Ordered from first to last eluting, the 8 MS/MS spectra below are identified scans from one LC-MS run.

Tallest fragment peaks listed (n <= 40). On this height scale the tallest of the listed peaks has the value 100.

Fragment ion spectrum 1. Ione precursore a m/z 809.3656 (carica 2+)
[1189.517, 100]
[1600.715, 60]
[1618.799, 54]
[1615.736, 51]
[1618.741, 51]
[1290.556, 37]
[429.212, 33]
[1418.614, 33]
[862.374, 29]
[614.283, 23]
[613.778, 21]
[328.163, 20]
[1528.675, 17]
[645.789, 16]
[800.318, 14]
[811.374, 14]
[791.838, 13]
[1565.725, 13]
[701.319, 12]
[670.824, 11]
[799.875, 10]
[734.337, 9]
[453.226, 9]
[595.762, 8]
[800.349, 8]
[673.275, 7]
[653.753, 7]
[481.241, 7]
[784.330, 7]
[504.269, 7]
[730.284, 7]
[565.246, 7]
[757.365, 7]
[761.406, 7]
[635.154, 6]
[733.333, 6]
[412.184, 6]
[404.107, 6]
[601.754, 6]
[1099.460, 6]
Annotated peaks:
y4 504.269
y6 +DN 733.333
y7 +E 862.374
y10 +PTE 1189.517
y11 +T 1290.556
y11(2+) 645.789
y12 +Q 1418.614
b3 +AQQ 328.163
b4 +T 429.212
y13-18 1528.675
b4-17 412.184
precursor-18(2+) 800.349
Suggested sequence: AQQTPTEEDNEDLK, fairly high
Source protein: Microtubule cross-linking factor 3 (MTCL3, Q5TF21) | Protein's organism: Homo sapiens

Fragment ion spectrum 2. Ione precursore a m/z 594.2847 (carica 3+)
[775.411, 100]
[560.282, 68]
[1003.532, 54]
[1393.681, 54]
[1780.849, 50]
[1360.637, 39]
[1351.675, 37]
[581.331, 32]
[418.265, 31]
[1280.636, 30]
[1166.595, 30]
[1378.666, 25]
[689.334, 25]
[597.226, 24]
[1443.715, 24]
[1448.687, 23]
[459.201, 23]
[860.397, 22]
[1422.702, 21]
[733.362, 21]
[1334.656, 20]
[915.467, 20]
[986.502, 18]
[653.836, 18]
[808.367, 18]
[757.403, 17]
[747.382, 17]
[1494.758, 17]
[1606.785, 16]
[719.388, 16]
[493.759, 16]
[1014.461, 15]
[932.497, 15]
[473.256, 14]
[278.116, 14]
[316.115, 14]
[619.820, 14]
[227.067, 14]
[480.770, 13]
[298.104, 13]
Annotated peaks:
y4 473.256
y5 +S 560.282
y7 +YH 860.397
y11(2+) 653.836
y12 +H 1443.715
y13 +Y 1606.785
b7 808.367
precursor 1780.849
Suggested sequence: SSYHSFVLYHSNSPR, fairly high
Source protein: Dedicator of cytokinesis protein 3 (DOCK3, Q8IZD9) | Protein's organism: Homo sapiens

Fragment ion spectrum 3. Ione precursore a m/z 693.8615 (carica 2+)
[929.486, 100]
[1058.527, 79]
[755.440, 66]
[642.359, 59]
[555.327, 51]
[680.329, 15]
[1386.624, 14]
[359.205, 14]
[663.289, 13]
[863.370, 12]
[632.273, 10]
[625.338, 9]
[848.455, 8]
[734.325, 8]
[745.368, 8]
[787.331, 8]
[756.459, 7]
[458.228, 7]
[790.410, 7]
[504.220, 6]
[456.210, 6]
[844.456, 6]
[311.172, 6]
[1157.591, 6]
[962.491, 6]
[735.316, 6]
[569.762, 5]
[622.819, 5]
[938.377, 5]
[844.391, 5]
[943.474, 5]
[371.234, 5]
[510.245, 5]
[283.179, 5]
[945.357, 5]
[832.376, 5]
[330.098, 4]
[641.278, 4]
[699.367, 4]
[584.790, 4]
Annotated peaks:
y3 +SPR 359.205
y5 +PV 555.327
y6 +S 642.359
y7 +I 755.440
y8 +C[Propionamide] 929.486
y9 +E 1058.527
y10 +V 1157.591
y11(2+) +S 622.819
b5 458.228
b6 +C[Propionamide] 632.273
b7 +I 745.368
b8 +S 832.376
y6-17 625.338
b4-18 311.172
Suggested sequence: AASVEC[Propionamide]ISPVSPR, high
Source protein: SHC-transforming protein 3 (SHC3, Q92529) | Protein's organism: Homo sapiens

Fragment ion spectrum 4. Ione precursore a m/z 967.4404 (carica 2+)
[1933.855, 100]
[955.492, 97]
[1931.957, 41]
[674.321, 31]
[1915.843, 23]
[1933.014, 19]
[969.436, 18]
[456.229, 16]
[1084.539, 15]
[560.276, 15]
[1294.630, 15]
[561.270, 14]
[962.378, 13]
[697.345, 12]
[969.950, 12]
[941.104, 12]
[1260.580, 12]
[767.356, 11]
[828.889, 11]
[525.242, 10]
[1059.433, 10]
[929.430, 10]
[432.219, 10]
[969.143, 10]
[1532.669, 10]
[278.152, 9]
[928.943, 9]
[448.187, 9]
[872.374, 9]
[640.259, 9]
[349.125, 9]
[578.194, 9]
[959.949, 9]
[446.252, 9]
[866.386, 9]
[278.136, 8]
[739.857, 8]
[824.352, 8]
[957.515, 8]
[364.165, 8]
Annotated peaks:
y4 432.219
y5 +Q 560.276
y6 +N 674.321
y9 +PAL 955.492
y10 +E 1084.539
b6 561.270
b5-18 456.229
Suggested sequence: ASIMASDC[Propionamide]EPALNQAEGR, fairly high
Source protein: Neurochondrin (NCDN, Q9UBB6) | Protein's organism: Homo sapiens

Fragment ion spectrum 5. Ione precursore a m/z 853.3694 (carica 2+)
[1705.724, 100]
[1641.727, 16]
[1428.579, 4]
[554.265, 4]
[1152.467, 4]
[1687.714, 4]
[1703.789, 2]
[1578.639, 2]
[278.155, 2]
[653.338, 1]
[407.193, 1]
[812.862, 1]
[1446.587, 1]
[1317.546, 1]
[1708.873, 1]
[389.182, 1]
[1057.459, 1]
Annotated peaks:
y2 +MK 278.155
y3 +E 407.193
y4 +F 554.265
y5 +V 653.338
y8 +M[Oxidation]EQ 1057.459
y10 +ME 1317.546
y11 +E 1446.587
b3 +KME 389.182
b9 1152.467
b11 +FE 1428.579
precursor 1705.724
Suggested sequence: KMEMEM[Oxidation]EQVFEMK, fairly high
Source protein: Septin-7 (SEPTIN7, Q16181) | Protein's organism: Homo sapiens

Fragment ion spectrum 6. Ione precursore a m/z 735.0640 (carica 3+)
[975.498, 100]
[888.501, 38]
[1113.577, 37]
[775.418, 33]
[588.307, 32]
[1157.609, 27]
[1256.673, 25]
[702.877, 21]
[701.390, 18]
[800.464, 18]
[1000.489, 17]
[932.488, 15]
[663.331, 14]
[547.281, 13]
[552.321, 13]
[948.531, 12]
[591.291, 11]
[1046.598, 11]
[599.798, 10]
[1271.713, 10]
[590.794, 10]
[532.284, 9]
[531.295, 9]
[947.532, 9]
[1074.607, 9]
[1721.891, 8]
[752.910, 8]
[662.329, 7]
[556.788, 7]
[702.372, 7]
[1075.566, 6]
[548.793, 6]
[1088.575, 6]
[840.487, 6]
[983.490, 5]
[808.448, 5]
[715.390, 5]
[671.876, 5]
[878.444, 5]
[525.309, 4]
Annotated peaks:
y5 531.295
y6 +G 588.307
y7 +L 701.390
y8 +V 800.464
y9 +F 947.532
y10 +V 1046.598
y13 +PGA 1271.713
y14(2+) +A 671.876
b5 552.321
b9 932.488
b12 +PGA 1157.609
b13 +V 1256.673
b14(2+) +F 702.372
b16(2+) +VL 808.448
Suggested sequence: QRLPGPPDAPGAVFVLGGEGLR, fairly high
Source protein: Chronophin (PDXP, Q96GD0) | Protein's organism: Homo sapiens

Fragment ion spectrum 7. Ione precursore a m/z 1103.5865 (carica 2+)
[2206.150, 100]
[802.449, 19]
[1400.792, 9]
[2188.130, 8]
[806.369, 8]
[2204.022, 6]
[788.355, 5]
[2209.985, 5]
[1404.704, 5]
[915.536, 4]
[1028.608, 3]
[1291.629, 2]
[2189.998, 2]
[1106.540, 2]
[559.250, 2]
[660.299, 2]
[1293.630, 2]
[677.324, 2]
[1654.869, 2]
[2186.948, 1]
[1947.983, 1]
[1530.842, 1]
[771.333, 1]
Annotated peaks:
y7 802.449
y8 +I 915.536
y9 +I 1028.608
y12 +PQF 1400.792
b7 677.324
b8 +E 806.369
b12 1291.629
b13 +I 1404.704
b6-17 559.250
b7-17 660.299
b8-18 788.355
precursor 2206.150
Suggested sequence: LGYAGNTEPQFIIPSC[Propionamide]IAIK, fairly high
Source protein: Actin-related protein 3 (ACTR3, P61158) | Protein's organism: Homo sapiens

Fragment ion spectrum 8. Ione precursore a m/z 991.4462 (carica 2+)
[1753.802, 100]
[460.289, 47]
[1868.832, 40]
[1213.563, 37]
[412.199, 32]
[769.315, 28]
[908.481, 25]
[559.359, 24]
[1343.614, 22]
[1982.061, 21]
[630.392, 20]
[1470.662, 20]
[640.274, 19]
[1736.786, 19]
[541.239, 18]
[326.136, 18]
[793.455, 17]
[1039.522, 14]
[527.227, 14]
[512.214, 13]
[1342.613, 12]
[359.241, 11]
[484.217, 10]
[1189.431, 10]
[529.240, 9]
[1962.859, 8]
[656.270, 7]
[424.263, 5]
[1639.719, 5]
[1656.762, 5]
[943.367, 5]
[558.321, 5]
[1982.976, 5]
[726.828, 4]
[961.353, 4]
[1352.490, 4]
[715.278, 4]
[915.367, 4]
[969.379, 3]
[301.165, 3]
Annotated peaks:
y3 +LAR 359.241
y4 +T 460.289
y5 +V 559.359
y6 +A 630.392
y7 +Y 793.455
y8 +D 908.481
y9 +M 1039.522
y10 +C[Propionamide] 1213.563
y11 +E 1342.613
y12 +Q 1470.662
y13 +W 1656.762
y14 +P 1753.802
y15 +D 1868.832
b3 +[Acetyl]-ADP 326.136
b4 +W 512.214
b5 +Q 640.274
b6 +E 769.315
b7 +C[Propionamide] 943.367
b9 +MD 1189.431
b10 +Y 1352.490
y12-18(2+) 726.828
y13-17 1639.719
y14-17 1736.786
a4 484.217
a7 915.367
int(PWQ) 412.199
int(DPWQ) 527.227
int(PWQE) 541.239
Suggested sequence: [Acetyl]-ADPWQEC[Propionamide]MDYAVTLAR, high
Source protein: Inositol monophosphatase 1 (IMPA1, P29218) | Protein's organism: Homo sapiens

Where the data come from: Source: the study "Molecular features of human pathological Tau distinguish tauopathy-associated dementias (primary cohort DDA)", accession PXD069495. The sample material stems from Homo sapiens. The enzyme used for digestion was trypsin. Data acquired on timsTOF Pro.